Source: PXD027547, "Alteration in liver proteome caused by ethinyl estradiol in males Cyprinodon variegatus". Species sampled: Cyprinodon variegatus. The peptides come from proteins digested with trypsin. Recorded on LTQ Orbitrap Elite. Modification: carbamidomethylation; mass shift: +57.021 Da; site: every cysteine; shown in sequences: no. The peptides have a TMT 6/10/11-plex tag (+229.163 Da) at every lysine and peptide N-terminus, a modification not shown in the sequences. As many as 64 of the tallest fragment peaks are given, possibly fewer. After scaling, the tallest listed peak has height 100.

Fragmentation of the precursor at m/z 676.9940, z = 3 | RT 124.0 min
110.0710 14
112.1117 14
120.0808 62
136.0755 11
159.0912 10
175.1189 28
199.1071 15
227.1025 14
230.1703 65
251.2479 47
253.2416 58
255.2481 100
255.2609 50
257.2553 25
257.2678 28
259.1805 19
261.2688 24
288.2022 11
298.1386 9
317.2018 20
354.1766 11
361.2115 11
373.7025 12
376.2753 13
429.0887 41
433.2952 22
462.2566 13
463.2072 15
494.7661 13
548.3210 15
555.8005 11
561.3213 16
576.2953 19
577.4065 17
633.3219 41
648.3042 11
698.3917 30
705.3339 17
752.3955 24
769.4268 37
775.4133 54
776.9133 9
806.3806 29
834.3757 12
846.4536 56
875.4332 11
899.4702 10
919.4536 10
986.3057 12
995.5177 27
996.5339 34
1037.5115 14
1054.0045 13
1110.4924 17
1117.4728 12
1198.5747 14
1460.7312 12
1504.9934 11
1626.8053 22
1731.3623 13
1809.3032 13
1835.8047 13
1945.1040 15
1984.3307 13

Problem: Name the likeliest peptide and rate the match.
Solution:
1. MTNGFSGADLTEICQR	almost certain, 99%

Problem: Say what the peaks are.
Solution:
mz,ion
175.12,y1
463.21,y3
705.33,y5
806.38,y6
361.21,b1
462.26,b2
576.30,b3
633.32,b4
120.08,Imm-F
230.17,intact tag
Likely also present: SPFDVAVSPEAGPQQIR, charge 3, m/z 676.36; its peaks: y2 288.20, b3 561.32, y6 698.39, y7 769.43, b5 775.41, b6 846.45, y9 995.52